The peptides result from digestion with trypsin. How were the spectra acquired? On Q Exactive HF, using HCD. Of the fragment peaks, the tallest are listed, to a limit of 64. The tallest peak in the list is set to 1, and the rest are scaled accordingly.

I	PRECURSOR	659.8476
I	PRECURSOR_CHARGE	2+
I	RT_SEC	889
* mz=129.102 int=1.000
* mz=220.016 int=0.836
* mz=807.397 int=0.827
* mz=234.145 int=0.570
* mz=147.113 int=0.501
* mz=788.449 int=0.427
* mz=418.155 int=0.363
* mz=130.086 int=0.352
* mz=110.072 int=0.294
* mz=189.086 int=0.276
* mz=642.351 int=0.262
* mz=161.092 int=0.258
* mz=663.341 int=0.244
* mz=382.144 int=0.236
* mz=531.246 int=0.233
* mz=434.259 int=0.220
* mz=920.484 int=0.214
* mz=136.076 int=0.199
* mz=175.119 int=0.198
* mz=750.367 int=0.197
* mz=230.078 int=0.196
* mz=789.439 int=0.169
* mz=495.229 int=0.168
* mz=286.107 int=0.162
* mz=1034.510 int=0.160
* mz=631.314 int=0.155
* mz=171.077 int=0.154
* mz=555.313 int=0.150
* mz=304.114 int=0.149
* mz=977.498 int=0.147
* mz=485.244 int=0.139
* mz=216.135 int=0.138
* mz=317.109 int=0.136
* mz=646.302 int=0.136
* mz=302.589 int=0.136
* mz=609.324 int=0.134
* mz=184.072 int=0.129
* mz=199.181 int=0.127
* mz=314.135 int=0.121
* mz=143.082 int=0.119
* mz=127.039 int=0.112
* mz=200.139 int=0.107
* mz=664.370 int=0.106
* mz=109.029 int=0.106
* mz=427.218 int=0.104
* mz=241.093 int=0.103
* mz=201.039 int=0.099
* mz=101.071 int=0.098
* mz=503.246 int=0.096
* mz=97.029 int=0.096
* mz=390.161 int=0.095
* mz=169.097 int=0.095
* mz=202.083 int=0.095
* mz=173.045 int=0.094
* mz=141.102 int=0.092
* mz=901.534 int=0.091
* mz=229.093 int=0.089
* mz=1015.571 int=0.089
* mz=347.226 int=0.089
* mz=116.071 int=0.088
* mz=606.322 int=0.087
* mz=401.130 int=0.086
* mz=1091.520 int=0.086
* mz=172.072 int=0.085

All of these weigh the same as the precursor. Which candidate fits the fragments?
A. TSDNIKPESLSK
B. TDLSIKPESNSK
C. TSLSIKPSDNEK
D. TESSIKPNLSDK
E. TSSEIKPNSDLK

A.

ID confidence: 0.99
Annotation:
  129.10 y1-H2O
  234.15 y2
  147.11 y1
  788.45 y7
  418.16 b4
  130.09 y1-NH3
  189.09 b2
  642.35 y6-H2O
  161.09 a2
  531.25 b5
  434.26 y4
  286.11 b3-H2O
  171.08 b2-H2O
  304.11 b3
  216.14 y2-H2O
  317.11 internal SDN
  609.32 y11++
  314.14 internal PES
  427.22 internal PESL
  503.25 a5
  390.16 a4
  901.53 y8
  1015.57 y9
  347.23 y3
  401.13 b4-NH3